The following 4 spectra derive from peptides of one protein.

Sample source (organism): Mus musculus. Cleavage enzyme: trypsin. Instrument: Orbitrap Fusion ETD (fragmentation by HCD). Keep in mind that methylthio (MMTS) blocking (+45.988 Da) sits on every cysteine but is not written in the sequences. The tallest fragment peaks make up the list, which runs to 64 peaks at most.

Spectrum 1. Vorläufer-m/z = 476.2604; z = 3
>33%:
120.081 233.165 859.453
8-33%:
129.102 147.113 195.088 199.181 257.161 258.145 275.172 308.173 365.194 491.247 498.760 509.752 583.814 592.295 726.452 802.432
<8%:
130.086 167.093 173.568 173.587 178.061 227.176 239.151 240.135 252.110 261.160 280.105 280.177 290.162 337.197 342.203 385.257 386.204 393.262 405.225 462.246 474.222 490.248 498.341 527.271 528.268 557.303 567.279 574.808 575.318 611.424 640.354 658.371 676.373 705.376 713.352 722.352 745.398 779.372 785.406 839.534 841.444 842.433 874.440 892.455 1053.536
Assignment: FILGHGPLTSEQK
How sure: near certain
Annotated peaks:
120.081  imm F
129.102  y1-H2O
130.086  y1-NH3
147.113  y1
167.093  int GH-CO
195.088  int GH
199.181  int IL-CO
227.176  int IL
233.165  a2
252.110  int GHG
257.161  y2-H2O
258.145  y2-NH3
261.160  b2
275.172  y2
308.173  int LGH
365.194  int LGHG
386.204  y3-H2O
405.225  int HGPL
474.222  y4-NH3
490.248  y9-NH3^2
491.247  y4
498.760  y9^2
527.271  y10^2
528.268  int PLTSE
574.808  y11-H2O^2
583.814  y11^2
592.295  y5
640.354  y12^2
705.376  y6
785.406  y7-NH3
802.432  y7
841.444  y8-H2O
842.433  y8-NH3
859.453  y8
1053.536  y10

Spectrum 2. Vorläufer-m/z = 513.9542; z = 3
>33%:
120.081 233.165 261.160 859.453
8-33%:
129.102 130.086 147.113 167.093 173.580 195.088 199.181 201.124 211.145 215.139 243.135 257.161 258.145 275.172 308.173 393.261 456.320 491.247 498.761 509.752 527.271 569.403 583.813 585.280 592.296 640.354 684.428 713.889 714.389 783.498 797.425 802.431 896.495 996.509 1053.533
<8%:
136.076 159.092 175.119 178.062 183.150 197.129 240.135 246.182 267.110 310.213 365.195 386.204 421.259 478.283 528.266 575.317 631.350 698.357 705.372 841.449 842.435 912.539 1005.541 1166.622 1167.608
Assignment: LFILGHGPLTSEQK
How sure: near certain
Annotated peaks:
120.081  imm F
129.102  y1-H2O
130.086  y1-NH3
147.113  y1
167.093  int GH-CO
183.150  int PL-CO
195.088  int GH
197.129  int LT-H2O
211.145  int PL
215.139  int LT
233.165  a2
257.161  y2-H2O
258.145  y2-NH3
261.160  b2
275.172  y2
308.173  int LGH
365.195  int LGHG
386.204  y3-H2O
421.259  int ILGH
491.247  y4
498.761  y9^2
527.271  y10^2
528.266  int PLTSE
583.813  y11^2
592.296  y5
631.350  y12-H2O^2
640.354  y12^2
705.372  y6
713.889  y13^2
714.389  y13^2 iso1
802.431  y7
841.449  y8-H2O
842.435  y8-NH3
859.453  y8
996.509  y9
1053.533  y10
1166.622  y11

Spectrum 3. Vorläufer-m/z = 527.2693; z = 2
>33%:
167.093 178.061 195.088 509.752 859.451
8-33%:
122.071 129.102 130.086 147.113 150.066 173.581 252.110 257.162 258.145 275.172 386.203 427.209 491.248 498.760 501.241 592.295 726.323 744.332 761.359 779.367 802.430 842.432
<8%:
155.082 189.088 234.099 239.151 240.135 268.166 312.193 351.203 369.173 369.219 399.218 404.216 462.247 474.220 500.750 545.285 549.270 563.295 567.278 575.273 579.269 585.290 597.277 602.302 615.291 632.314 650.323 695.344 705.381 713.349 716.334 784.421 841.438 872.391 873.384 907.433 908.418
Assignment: GHGPLTSEQK
How sure: near certain
Annotated peaks:
129.102  y1-H2O
130.086  y1-NH3
147.113  y1
155.082  int GP
167.093  a2
189.088  int TS
195.088  b2
234.099  b3-H2O
252.110  b3
257.162  y2-H2O
258.145  y2-NH3
268.166  int GPL
275.172  y2
312.193  int PLT
386.203  y3-H2O
404.216  y3
462.247  b5
474.220  y4-NH3
491.248  y4
498.760  y9^2
545.285  b6-H2O
563.295  b6
575.273  y5-NH3
592.295  y5
632.314  b7-H2O
650.323  b7
705.381  y6
761.359  b8-H2O
779.367  b8
784.421  y7-H2O
802.430  y7
841.438  y8-H2O
842.432  y8-NH3
859.451  y8
907.433  b9

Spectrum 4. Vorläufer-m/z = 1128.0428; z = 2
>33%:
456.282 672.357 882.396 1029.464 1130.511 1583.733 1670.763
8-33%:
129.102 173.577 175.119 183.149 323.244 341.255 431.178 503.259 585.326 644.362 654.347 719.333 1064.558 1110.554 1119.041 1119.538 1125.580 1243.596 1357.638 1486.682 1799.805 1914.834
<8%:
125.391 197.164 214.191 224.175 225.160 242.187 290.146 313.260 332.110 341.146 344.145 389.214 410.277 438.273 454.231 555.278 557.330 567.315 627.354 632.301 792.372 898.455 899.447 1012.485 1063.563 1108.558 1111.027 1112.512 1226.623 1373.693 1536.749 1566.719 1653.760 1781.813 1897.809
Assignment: KLVDESPENLTFYSENVDR
How sure: near certain
Annotated peaks:
175.119  y1
214.191  a2
224.175  b2-H2O
225.160  b2-NH3
242.187  b2
290.146  y2
313.260  a3
323.244  b3-H2O
332.110  int DES
341.146  int PEN
341.255  b3
344.145  int VDE
389.214  y3
431.178  int VDES
438.273  b4-H2O
454.231  int PENL
456.282  b4
503.259  y4
555.278  int PENLT
557.330  a5
567.315  b5-H2O
585.326  b5
632.301  y5
644.362  a6
654.347  b6-H2O
672.357  b6
719.333  y6
792.372  y13^2
882.396  y7
898.455  b8
1029.464  y8
1108.558  b10-NH3
1119.041  parent-H2O^2
1119.538  parent-NH3^2
1125.580  b10
1130.511  y9
1226.623  b11
1243.596  y10
1357.638  y11
1373.693  b12
1486.682  y12
1536.749  b13
1566.719  y13-NH3
1583.733  y13
1670.763  y14
1781.813  y15-H2O
1799.805  y15
1897.809  y16-NH3
1914.834  y16

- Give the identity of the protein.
  Odorant-binding protein 1a (Obp1a, Q9D3H2).

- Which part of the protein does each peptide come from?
  KLVDESPENLTFYSENVDR (96-114), LFILGHGPLTSEQK (122-135), FILGHGPLTSEQK (123-135), GHGPLTSEQK (126-135).

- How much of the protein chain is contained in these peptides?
  Residues covered: 33; residues in the protein: 163; coverage: 20%.